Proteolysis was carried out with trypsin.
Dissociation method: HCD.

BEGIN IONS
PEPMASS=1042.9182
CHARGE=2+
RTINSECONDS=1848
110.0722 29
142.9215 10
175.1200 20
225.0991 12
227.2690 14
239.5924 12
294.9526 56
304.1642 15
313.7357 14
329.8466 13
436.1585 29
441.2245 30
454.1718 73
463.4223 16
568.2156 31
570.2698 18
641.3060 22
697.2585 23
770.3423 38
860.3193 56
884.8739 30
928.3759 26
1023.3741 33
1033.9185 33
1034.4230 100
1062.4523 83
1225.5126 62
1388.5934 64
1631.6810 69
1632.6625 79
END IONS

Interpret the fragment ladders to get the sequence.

Precursor at m/z 1042.9182 and 2+, hence neutral mass 2083.822 Da.

From a start of water plus a proton (19.018), the y ions read from the C-terminal end:
y1 175.1200: +156.1022 = R
y2 304.1642: +129.0442 = E
y3 441.2245: +137.0603 = H
y4 570.2698: +129.0453 = E
y5 641.3060: +71.0362 = A
y6 770.3423: +129.0363 = E
y8 1062.4523: +292.1100 = a mass that would fit E + Y
y9 1225.5126: +163.0603 = Y
y10 1388.5934: +163.0808 = Y
y12 1631.6810: +243.0876 = a mass that would fit D + Q, or E + N, or G + W
Difference between MH+ and the last y ion: 453.15 = residues left unassigned

The b series is read from the N-terminus and starts from a proton (1.007):
b? 454.1718: +453.1645 = residues left unassigned
b? 568.2156: +114.0438 = N
b? 697.2585: +129.0429 = E
b? 860.3193: +163.0608 = Y
b? 1023.3741: +163.0548 = Y

Together the steps give <gap 453.1645>NEYY<gap 292.1100>EAEHER, with each open stretch written as its mass.

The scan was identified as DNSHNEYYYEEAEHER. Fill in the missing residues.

DNSH accounts for the 453.1645 gap (calc. 453.161).
YE accounts for the 292.1100 gap (calc. 292.106).
Calculated mass 2083.814 Da; observed 2083.822 Da.

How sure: near certain
Identified fragments:
* 110.0722 = imm. H
* 175.1200 = y1
* 225.0991 = int. SH
* 304.1642 = y2
* 436.1585 = b4-H2O
* 441.2245 = y3
* 454.1718 = b4
* 568.2156 = b5
* 570.2698 = y4
* 641.3060 = y5
* 697.2585 = b6
* 770.3423 = y6
* 860.3193 = b7
* 884.8739 = y13²⁺
* 928.3759 = y14²⁺
* 1023.3741 = b8
* 1033.9185 = precursor-H2O²⁺
* 1034.4230 = precursor-NH3²⁺
* 1062.4523 = y8
* 1225.5126 = y9
* 1388.5934 = y10
* 1631.6810 = y12